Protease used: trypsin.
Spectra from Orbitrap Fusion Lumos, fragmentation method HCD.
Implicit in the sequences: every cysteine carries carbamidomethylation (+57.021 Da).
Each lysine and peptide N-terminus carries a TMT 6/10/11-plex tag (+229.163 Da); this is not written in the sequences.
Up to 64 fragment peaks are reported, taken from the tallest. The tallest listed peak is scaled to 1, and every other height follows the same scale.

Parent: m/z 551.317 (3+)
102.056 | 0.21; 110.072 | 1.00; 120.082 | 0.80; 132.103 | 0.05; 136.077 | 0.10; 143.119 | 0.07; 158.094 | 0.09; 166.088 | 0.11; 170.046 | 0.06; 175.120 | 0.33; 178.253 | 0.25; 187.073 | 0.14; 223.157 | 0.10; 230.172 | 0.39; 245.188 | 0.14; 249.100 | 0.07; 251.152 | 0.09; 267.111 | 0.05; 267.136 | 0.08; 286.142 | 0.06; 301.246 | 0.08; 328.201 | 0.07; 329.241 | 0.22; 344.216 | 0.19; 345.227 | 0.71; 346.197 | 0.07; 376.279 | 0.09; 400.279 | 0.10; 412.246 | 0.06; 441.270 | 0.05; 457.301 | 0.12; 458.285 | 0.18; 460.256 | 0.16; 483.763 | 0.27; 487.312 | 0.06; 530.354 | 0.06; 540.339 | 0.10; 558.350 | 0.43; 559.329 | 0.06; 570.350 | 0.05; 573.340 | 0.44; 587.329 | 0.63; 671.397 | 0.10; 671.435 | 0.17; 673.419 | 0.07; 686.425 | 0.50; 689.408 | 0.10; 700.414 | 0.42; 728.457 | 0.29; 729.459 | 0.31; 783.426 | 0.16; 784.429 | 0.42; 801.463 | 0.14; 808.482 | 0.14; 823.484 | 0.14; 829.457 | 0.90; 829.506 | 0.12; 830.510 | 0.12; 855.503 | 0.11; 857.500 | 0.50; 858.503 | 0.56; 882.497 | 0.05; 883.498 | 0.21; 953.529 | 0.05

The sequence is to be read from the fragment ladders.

The precursor at m/z 551.317 with charge 3+ has a neutral mass of 1650.929 Da.

Stepping through the y ions from the C-terminus, beginning from water plus a proton (19.018):
y1 175.120: +156.102 = R
y3 345.227: +170.107 = perhaps A + V, or G + L/I (order unknown)
y4 460.256: +115.029 = D
y5 573.340: +113.084 = L/I
y6 686.425: +113.085 = L/I
y7 823.484: +137.059 = H
From the last y ion to the intact peptide (MH+): 828.45 = unidentified residues

b-ion ladder, read starting at the N-terminus, from a single proton (1.007):
b1 329.241: +328.234 = V with the terminal +229.16
b2 458.285: +129.044 = possibly E
b3 587.329: +129.044 = E
b4 700.414: +113.085 = L/I
b5 829.457: +129.043 = E

Combined: V(129.044 Da)ELEHLLD(170.107 Da)R. These steps give only the mass of each gap. L = Leu or Ile.

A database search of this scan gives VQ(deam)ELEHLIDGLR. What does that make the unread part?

129.044: Q(deam), 129.043 by calculation
170.107: GL, 170.106 by calculation
The whole peptide comes to 1650.914 Da, against 1650.929 measured.

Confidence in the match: 99%
Fragment assignments:
* 102.056 = E immonium
* 110.072 = H immonium
* 158.094 = y1-NH3
* 175.120 = y1
* 223.157 = HL-CO internal
* 230.172 = cleaved tag
* 249.100 = EH-H2O internal
* 251.152 = HL internal
* 267.111 = EH internal
* 286.142 = IDG internal
* 301.246 = a1
* 328.201 = y3-NH3
* 329.241 = b1
* 345.227 = y3
* 412.246 = y7 2+
* 458.285 = b2
* 460.256 = y4
* 483.763 = b6 2+
* 559.329 = a3
* 573.340 = y5
* 587.329 = b3
* 686.425 = y6
* 700.414 = b4
* 801.463 = a5
* 823.484 = y7
* 829.457 = b5